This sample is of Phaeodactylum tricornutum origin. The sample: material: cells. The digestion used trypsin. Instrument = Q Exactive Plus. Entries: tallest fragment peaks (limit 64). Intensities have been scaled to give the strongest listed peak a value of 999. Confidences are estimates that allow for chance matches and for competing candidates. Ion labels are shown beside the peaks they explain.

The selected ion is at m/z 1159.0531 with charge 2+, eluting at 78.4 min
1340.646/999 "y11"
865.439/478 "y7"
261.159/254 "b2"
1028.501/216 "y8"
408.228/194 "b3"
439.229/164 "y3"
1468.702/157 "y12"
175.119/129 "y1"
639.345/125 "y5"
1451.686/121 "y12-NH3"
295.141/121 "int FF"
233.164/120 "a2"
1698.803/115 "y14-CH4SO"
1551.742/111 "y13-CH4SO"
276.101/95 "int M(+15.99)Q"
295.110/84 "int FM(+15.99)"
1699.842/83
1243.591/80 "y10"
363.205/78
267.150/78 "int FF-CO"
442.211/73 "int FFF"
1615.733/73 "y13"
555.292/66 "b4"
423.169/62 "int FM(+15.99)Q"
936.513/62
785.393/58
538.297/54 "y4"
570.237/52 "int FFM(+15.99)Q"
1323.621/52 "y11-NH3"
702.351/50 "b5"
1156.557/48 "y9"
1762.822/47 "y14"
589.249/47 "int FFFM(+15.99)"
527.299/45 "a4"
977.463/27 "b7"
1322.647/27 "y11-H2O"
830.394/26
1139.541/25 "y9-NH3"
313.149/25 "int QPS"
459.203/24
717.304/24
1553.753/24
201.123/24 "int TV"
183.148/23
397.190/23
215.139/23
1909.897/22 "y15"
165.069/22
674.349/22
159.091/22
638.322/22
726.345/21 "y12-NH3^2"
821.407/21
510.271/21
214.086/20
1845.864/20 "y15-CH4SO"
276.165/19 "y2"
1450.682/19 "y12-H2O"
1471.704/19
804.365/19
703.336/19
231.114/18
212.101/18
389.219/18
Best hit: FLFFFM(+15.99)QPSQYPETVYTR (0.75); alternatively anything else (0.25)
Precursor neutral mass: 2316.092 Da